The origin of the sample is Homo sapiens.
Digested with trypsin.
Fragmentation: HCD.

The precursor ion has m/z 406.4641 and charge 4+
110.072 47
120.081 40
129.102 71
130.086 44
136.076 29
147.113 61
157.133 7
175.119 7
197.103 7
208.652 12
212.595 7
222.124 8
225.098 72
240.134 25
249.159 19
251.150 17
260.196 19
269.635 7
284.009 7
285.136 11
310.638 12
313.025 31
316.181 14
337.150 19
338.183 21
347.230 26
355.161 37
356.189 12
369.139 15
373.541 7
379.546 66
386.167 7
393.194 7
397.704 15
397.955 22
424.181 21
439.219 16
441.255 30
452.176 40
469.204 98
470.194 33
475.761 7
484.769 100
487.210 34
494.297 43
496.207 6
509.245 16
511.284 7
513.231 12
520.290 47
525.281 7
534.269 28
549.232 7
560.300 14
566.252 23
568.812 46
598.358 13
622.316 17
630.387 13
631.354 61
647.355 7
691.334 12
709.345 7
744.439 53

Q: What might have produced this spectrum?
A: EKDNPASHLHFSIK
Probability: 99%

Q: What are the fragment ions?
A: 147.113 y1; 260.196 y2; 347.230 y3; 494.297 y4; 631.354 y5; 316.181 y5++; 744.439 y6; 441.255 y7++; 484.769 y8++; 520.290 y9++; 568.812 y10++; 379.546 y10+++; 487.210 b4; 129.102 y1-H2O; 130.086 y1-NH3; 475.761 y8-H2O++; 511.284 y9-H2O++; 560.300 y10-NH3++; 240.134 b2-H2O; 355.161 b3-H2O; 469.204 b4-H2O; 470.194 b4-NH3; 566.252 b5-H2O; 197.103 internal SH-CO; 225.098 internal SH; 251.150 internal HL; 285.136 internal HF; 338.183 internal SHL; 110.072 immonium H; 120.081 immonium F

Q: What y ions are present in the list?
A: y1, y2, y3, y4, y5, y6, y7, y8, y9 and y10.

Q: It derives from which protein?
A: Transcription initiation factor TFIID subunit 2 (TAF2, Q6P1X5), residues 423 to 436.

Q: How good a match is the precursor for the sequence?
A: By calculation the m/z is 406.4626, which means an error of +3.7 ppm.

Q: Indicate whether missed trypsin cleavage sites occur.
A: Yes; the enzyme missed 1, after K2.